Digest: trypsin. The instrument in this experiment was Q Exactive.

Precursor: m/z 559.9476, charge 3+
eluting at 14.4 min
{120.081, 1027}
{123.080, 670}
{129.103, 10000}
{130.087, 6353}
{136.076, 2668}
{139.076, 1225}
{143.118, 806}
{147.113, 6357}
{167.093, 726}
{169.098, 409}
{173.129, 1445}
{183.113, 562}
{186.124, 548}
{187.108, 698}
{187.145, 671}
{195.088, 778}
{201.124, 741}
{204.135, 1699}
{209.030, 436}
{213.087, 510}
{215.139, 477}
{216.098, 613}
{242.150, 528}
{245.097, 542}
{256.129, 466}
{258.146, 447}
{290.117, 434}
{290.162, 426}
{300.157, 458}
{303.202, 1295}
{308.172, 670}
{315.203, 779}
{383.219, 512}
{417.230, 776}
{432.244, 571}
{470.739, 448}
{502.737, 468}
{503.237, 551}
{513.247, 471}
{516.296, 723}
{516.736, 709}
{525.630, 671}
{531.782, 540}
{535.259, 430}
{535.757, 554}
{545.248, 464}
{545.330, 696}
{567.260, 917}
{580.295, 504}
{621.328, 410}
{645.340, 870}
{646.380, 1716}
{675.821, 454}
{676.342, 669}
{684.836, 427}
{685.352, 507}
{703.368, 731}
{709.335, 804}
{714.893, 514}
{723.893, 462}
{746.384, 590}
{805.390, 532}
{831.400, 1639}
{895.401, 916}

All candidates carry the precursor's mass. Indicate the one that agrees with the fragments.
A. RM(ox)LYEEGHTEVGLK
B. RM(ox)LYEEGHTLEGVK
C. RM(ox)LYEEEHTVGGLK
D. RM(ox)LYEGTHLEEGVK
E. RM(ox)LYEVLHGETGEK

Best fit: B
Ion matches (b and y): 9 for A, 11 for B, 4 for C, 7 for D and 5 for E.

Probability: 98%
Ions assigned: y1-H2O (129.103); y1-NH3 (130.087); imm Y (136.076); y1 (147.113); int. LEG (300.157); y3 (303.202); y7-H2O²⁺ (383.219); b3 (417.230); y4 (432.244); b4-CH4SO (516.296); b8²⁺ (516.736); y5 (545.330); b9²⁺ (567.260); b4 (580.295); b5-CH4SO (645.340); y6 (646.380); b5 (709.335); b7-CH4SO (831.400); b7 (895.401)